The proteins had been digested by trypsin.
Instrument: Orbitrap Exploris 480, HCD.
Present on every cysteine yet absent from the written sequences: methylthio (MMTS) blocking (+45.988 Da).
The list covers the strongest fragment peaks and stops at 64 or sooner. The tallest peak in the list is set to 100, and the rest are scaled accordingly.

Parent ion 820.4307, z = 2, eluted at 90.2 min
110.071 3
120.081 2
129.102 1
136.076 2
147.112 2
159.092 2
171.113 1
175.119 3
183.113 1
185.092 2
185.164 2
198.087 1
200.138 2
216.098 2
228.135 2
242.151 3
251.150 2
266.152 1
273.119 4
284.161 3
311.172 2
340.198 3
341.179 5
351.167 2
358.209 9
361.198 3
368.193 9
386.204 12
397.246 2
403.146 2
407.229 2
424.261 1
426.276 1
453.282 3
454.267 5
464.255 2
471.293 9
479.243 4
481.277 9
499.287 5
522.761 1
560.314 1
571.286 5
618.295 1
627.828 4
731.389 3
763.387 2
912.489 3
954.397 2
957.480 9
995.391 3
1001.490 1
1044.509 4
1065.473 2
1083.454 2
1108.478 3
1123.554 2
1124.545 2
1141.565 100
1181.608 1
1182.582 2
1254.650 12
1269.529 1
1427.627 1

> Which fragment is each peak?
y1 +R (175.119), y2 +W (361.198), y4 +QE (618.295), y5 +L (731.389), y7 +PE (957.480), y7++ (479.243), y8 +S (1044.509), y8++ (522.761), y9 +P (1141.565), y9++ (571.286), y10 +L (1254.650), y10++ (627.828), b3 +GSA (216.098), b4 +G (273.119), b5 +L (386.204), b6 +L (499.287), y9-H2O (1123.554), y9-NH3 (1124.545), b3-H2O (198.087), b5-H2O (368.193), b6-H2O (481.277), a5 (358.209), a6 (471.293), int(GL) (171.113), int(PS) (185.092), int(LQ) (242.151), immonium W (159.092)

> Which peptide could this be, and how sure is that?
GSAGLLPSPELQEWR (99%)